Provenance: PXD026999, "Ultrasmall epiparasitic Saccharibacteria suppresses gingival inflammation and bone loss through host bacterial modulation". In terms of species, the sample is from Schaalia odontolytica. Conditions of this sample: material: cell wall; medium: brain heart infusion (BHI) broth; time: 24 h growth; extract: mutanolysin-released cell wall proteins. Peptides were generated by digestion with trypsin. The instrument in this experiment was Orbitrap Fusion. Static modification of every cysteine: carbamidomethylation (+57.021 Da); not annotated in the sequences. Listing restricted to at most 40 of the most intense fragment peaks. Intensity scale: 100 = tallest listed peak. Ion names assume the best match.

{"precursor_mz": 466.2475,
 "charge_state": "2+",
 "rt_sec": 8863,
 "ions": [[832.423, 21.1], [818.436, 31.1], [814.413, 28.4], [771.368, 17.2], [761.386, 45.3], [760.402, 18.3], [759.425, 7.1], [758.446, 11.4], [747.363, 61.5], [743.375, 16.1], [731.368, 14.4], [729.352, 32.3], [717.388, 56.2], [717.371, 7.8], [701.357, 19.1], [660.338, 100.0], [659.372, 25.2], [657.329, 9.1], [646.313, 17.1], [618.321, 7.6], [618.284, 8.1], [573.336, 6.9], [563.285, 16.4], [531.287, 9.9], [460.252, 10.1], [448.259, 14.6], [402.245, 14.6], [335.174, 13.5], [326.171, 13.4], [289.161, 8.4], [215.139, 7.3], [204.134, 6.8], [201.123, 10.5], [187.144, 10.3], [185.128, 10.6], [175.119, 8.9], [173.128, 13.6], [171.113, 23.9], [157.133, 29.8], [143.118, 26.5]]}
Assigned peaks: y2 +GK = 204.134; y3 +M = 335.174; y4 +L = 448.259; y5 +D = 563.285; y6 +P = 660.338; y7 +T = 761.386; y8 +A = 832.423; b2 +VA = 171.113; y7-H2O = 743.375; y8-H2O = 814.413; a2 = 143.118; int. PDL = 326.171
Match: VATPDLMGK
Assignment confidence: firm
Modified residues: none | Calculated monoisotopic mass: 930.4845 Da | Error: -4.3 ppm | Share of listed intensity explained: 40% | Backbone bonds with an ion: 7 of 8 | Neutral mass: 930.480 Da | Cleavage: one end was not made by the enzyme